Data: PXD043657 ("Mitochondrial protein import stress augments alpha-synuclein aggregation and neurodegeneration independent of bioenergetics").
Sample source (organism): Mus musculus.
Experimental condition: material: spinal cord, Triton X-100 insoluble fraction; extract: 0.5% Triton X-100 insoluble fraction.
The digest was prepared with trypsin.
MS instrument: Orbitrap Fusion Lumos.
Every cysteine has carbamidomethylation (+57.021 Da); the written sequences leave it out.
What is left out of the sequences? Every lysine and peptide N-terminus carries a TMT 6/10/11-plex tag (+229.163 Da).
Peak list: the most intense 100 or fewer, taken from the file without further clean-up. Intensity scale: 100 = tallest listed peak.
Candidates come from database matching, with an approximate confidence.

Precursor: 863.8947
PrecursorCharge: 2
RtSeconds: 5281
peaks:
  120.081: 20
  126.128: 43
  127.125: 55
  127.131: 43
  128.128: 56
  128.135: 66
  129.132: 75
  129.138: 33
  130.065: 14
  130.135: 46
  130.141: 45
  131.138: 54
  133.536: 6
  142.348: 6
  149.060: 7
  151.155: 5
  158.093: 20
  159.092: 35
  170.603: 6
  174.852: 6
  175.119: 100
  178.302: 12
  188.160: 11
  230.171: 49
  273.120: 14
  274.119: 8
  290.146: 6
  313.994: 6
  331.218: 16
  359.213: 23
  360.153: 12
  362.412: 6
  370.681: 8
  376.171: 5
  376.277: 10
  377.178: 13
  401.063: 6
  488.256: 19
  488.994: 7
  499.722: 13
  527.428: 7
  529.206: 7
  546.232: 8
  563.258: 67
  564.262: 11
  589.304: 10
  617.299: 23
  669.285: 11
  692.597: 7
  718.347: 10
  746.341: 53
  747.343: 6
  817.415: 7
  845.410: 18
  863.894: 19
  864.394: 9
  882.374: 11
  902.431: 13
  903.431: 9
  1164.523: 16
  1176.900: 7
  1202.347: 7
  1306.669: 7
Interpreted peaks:
- 175.119: y1+
- 290.146: y2+
- 377.178: y3+
- 563.258: y4+
- 882.374: y7+
- 359.213: b1+
- 488.256: b2+
- 617.299: b3+
- 746.341: b4+
- 845.410: b5+
- 902.431: b6+
- 1164.523: b8+
- 158.093: y1-NH3+
- 273.120: y2-NH3+
- 360.153: y3-NH3+
- 546.232: y4-NH3+
- 331.218: a1+
- 589.304: a3+
- 718.347: a4+
- 817.415: a5+
- 863.894: precursor++
- 274.119: int. WS
- 120.081: F immonium
- 159.092: W immonium
- 230.171: intact tag
- 126.128: reporter ion
- 127.125: reporter ion
- 127.131: reporter ion
- 128.128: reporter ion
- 128.135: reporter ion
- 129.132: reporter ion
- 129.138: reporter ion
- 130.135: reporter ion
- 130.141: reporter ion
- 131.138: reporter ion
- 564.262: y4+ 13C
- 747.343: b4+ 13C
- 864.394: precursor++ 13C
- 903.431: b6+ 13C
Peptide call: EEEEVGFDWSDR
Confidence: 99%
Explained intensity: 86%
Bond coverage: 10 of 11
Observed mass: 1725.775 Da